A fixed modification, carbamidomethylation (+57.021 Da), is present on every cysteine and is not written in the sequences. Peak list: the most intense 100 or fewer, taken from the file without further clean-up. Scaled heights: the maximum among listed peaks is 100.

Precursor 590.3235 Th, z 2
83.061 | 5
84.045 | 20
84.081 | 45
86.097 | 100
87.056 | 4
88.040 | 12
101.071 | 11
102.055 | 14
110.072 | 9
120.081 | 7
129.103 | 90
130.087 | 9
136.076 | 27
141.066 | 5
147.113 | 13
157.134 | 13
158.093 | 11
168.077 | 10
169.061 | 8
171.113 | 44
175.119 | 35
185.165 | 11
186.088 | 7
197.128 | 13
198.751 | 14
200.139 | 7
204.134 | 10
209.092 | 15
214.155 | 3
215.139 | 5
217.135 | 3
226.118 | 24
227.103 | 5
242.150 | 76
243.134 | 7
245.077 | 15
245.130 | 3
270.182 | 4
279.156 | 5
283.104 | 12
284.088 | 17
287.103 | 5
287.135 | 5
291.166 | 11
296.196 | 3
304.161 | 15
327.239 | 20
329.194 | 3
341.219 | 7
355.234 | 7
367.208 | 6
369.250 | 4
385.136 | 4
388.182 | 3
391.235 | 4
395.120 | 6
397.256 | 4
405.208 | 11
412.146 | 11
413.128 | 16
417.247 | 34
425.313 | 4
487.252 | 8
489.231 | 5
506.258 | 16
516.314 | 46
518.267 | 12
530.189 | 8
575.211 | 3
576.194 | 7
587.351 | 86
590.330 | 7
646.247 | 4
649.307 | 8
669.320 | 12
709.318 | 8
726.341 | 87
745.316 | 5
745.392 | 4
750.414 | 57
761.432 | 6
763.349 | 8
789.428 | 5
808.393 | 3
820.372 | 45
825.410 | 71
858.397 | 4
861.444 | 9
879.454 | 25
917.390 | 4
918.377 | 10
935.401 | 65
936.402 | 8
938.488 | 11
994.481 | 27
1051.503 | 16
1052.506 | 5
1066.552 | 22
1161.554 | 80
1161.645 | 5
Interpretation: IGAIVGYTNSGK, 0.99
Modifications: none; Formula: C52H86N14O17; Monoisotopic mass: 1178.6295 Da; Mass error: +2.5 ppm; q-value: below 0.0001; Source protein: GTPase HflX (hflX, A0A0B7GXX2)
Peak labels: 84.08: immonium K-NH3 | 86.10: immonium L/I | 87.06: immonium N | 129.10: y1-H2O | 130.09: y1-NH3 | 136.08: immonium Y | 147.11: y1 | 171.11: b2 | 204.13: y2 | 214.16: a3 | 242.15: b3 | 270.18: internal IVG | 291.17: y3 | 327.24: a4 | 341.22: internal GAIV | 355.23: b4 | 388.18: y4-NH3 | 405.21: y4 | 489.23: y5-NH3 | 506.26: y5 | 669.32: y6 | 709.32: y7-NH3 | 726.34: y7 | 825.41: y8 | 938.49: y9 | 1066.55: y11

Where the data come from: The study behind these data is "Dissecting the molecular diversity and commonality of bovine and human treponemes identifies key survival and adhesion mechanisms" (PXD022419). Experimental condition: organism: Treponema phagedenis; material: cell pellet. The protease used was trypsin. Mass spectrometer used: Q Exactive.